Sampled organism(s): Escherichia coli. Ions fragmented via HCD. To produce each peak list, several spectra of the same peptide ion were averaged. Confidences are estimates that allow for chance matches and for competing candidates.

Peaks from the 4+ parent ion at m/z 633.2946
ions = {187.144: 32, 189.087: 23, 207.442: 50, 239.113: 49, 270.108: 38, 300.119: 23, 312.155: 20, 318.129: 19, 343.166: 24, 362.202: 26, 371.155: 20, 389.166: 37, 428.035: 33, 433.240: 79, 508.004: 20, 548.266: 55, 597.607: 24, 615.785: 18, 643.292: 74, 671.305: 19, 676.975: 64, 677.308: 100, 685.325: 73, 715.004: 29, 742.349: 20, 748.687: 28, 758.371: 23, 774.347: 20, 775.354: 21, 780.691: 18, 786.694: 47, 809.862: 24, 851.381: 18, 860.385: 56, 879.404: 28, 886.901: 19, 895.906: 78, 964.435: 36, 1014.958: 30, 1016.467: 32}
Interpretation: ATDTLTHATAH[+57.0215]AHEHGHHDAGGTK
Match probability: 60%
Runners-up: ATDTLTHATAHAH[+57.0215]EHGHHDAGGTK, 25%
The fragments leave the site open.
From protein: Cytochrome bo(3) ubiquinol oxidase subunit 3 (cyoC, P0ABJ3)
Residues: 2-25
Identified fragments, taking the likeliest candidate:
  239.113 int. TH
  270.108 b(3)-18
  300.119 int. TDT-18
  318.129 int. TDT
  343.166 y(7)^2
  362.202 y(4)
  371.155 b(4)-18
  389.166 b(4)
  433.240 y(5)
  548.266 y(6)
  597.607 y(17)^3
  643.292 y(18)^3
  676.975 y(19)^3
  677.308 y(13)^2
  685.325 y(7)
  774.347 y(14)^2
  786.694 y(22)^3
  809.862 y(15)^2
  851.381 y(16)-18^2
  860.385 y(16)^2
  879.404 y(9)
  886.901 y(17)-18^2
  895.906 y(17)^2
  964.435 y(18)^2
  1014.958 y(19)^2
  1016.467 y(10)